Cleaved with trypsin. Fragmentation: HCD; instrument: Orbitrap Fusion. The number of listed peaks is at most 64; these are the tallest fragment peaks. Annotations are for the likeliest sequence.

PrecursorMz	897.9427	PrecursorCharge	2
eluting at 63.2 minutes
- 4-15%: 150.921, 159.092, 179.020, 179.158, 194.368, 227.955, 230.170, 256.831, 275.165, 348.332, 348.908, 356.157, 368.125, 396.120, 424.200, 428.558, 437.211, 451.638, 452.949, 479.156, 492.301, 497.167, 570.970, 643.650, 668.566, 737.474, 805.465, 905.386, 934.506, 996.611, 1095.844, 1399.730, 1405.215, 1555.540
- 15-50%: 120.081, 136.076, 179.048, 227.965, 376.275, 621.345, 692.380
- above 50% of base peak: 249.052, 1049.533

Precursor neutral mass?
1793.871 Da, i.e. (m/z − 1.00728) × 2.

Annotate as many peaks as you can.
136.08: Y immonium, 179.05: y1, 230.17: tag ion, 356.16: PSGN internal, 492.30: b2, 621.35: b3, 692.38: b4, 805.47: b5, 934.51: b6, 1049.53: b7

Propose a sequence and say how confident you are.
[TMT6plex]-YVEAIEDVPSGNIC[Carbamidomethyl], probability 99%

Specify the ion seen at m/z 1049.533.
m/z 1049.533 is identified as b7, representing the first 7 residues (YVEAIED), charge 1+.